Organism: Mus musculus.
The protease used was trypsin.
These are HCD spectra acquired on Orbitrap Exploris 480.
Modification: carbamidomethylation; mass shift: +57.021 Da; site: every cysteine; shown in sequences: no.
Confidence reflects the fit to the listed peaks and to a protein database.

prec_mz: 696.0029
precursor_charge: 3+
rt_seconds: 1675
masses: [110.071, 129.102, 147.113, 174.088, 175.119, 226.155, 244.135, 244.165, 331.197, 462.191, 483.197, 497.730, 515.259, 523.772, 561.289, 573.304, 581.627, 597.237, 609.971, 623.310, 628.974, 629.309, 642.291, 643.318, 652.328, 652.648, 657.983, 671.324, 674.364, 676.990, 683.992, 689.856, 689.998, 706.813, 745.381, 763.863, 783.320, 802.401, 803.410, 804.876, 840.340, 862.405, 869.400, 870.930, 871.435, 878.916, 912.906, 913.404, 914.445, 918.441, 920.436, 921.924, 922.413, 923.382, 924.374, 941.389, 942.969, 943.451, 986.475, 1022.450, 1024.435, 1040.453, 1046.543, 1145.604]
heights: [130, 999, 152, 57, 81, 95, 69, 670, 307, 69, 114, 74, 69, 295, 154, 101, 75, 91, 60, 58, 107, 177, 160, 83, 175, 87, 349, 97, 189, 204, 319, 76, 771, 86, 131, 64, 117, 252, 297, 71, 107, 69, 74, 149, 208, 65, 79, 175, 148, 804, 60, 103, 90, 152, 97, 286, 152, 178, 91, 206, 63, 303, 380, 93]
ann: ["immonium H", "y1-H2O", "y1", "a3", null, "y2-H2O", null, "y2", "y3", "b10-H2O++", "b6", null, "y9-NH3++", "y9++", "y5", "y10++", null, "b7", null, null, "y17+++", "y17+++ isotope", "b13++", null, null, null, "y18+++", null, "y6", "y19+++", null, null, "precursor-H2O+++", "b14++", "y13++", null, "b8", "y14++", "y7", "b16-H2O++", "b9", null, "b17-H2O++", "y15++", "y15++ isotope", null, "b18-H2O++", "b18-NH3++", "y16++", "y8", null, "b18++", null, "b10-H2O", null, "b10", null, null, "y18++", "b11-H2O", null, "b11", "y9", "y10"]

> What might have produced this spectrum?
GGSGSHNWGTVKDELTESPK
Reliability: 0.99